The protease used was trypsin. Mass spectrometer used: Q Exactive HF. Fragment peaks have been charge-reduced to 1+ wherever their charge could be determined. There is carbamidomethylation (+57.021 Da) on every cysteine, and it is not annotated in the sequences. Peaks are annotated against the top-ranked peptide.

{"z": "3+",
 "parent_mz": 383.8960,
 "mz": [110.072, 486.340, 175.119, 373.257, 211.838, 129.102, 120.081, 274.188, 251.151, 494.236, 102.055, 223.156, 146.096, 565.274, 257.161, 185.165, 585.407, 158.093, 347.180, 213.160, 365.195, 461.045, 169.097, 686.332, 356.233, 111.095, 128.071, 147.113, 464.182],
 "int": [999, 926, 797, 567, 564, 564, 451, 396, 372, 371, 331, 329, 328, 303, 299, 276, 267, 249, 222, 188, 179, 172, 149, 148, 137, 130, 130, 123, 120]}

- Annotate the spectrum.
  175.119  y1 +R
274.188  y2 +V
373.257  y3 +V
486.340  y4 +L
585.407  y5 +V
251.151  b2 +HI
365.195  b3 +N
494.236  b4 +E
565.274  b5 +A
158.093  y1-NH3
257.161  y2-NH3
356.233  y3-NH3
347.180  b3-H2O
223.156  a2
185.165  int(VL-CO)
213.160  int(VL)
102.055  imm(E)
110.072  imm(H)

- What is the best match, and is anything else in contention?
  HINEAVLVVR (99%)

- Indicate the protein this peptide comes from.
  Hcp1 family type VI secretion system effector (H16_A0654, Q0KDW9), residues 78 to 87.

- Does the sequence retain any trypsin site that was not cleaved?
  No missed cleavages.